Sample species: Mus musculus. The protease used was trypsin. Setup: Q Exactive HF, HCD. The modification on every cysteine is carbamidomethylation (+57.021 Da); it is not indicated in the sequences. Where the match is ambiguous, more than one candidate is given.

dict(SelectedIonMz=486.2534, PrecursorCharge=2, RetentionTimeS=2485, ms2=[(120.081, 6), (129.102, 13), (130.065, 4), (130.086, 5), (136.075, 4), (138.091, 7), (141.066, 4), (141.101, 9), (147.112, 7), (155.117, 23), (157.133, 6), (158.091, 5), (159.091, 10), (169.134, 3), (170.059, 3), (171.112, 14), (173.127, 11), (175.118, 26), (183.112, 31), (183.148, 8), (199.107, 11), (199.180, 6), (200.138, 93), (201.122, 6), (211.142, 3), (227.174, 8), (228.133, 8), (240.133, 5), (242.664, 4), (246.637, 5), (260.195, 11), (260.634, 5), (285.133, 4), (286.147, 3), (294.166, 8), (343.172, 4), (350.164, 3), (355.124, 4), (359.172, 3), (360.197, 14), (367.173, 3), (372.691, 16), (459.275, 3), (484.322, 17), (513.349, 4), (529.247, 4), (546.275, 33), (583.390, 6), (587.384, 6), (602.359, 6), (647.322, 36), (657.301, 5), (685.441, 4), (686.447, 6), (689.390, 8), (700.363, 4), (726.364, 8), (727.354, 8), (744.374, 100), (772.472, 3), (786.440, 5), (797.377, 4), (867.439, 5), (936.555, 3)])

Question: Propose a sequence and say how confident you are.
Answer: NLPTWGQR
Reliability: very strong

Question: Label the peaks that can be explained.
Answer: {"y1-NH3": 158.091, "immonium W": 159.091, "int(PT-CO)": 171.112, "y1": 175.118, "int(LP-CO)": 183.148, "int(PT)": 199.107, "a2": 200.138, "int(LP)": 211.142, "b2": 228.133, "y2-NH3": 286.147, "y3-NH3": 343.172, "y3": 360.197, "y6^2": 372.691, "y4-NH3": 529.247, "y4": 546.275, "y5": 647.322, "y6-H2O": 726.364, "y6-NH3": 727.354, "y6": 744.374}

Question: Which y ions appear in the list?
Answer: y1, y3, y4, y5 and y6.

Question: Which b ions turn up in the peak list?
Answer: b2.

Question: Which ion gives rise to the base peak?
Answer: Ion y6 is the peak at m/z 744.374: the last 6 residues (PTWGQR), charge 1+.